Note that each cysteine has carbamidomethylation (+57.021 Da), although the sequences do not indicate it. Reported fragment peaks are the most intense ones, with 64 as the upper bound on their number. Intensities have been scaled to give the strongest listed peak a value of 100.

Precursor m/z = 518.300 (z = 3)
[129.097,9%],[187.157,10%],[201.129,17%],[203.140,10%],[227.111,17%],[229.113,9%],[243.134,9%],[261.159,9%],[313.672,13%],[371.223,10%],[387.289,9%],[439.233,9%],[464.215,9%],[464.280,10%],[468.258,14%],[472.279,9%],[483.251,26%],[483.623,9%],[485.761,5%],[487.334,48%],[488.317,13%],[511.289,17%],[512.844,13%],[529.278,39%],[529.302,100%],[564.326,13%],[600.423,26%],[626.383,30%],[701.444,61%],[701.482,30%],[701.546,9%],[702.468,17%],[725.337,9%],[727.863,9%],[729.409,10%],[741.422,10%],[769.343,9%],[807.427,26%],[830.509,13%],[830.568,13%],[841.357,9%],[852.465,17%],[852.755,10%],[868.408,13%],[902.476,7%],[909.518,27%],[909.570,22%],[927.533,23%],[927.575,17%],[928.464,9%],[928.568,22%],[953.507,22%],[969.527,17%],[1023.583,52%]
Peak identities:
m/z 371.223: b3
m/z 464.280: y8++
m/z 472.279: b4
m/z 487.334: y4
m/z 511.289: b5-H2O
m/z 529.302: b5
m/z 600.423: y5
m/z 701.444: y6
m/z 830.509: y7
m/z 852.465: b8
m/z 927.533: y8
m/z 953.507: b9
Proposed peptide: KIETGPPETLLNLK
ID confidence: almost certain
Modifications: none; Calculated monoisotopic mass: 1551.8872 Da; Order not fixed by the main ion series: K1-E3, L11-K14

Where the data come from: Material from Opisthorchis viverrini was analysed. Experimental condition: material: extracellular vesicles pelleting at 15,000 g (microvesicles); extract: EV cargo (luminal) proteins. The peptides come from proteins digested with trypsin. Mass spectrometer: TripleTOF 6600.